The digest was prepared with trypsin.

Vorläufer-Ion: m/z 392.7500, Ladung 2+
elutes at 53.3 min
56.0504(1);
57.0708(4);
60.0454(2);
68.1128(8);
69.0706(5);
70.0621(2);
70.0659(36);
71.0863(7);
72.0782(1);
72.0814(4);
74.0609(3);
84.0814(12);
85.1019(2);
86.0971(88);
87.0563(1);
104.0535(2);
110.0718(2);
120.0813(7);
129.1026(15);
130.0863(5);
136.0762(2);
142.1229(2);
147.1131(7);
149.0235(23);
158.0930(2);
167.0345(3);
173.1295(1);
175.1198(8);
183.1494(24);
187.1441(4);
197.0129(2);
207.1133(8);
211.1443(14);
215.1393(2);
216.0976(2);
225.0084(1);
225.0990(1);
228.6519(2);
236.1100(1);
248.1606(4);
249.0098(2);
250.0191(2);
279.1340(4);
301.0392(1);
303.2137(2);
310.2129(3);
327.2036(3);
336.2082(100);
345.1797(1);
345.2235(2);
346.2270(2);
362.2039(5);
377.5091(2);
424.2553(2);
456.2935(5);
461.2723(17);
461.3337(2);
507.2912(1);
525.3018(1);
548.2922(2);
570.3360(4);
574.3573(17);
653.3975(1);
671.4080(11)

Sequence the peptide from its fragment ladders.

Converting the precursor at m/z 392.7500 (2+) to neutral mass gives 783.485 Da.

In the y series, reading runs from the C-terminus and begins at water plus a proton (19.018):
y1 147.1131: +128.0953 = K
y2 248.1606: +101.0475 = T
y3 362.2039: +114.0433 = N
y4 461.2723: +99.0684 = V
y5 574.3573: +113.0850 = L/I
y6 671.4080: +97.0507 = P
MH+ - last y ion: 113.08 = L/I

The matching sequence is IPIVNTK, which has a calculated mass of 783.485 Da. The mass differences alone cannot distinguish L from I.

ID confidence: very strong, 99%
Fragment ions:
70.0659,imm(P)
72.0814,imm(V)
74.0609,imm(T)
84.0814,imm(K-17)
86.0971,imm(L/I)
87.0563,imm(N)
129.1026,y1-18
130.0863,y1-17
147.1131,y1
183.1494,a2
211.1443,b2
216.0976,internal NT
248.1606,y2
310.2129,internal PIV
327.2036,y6-18^2+
336.2082,y6^2+
345.1797,y3-17
362.2039,y3
424.2553,internal PIVN
461.2723,y4
525.3018,internal PIVNT
574.3573,y5
653.3975,y6-18
671.4080,y6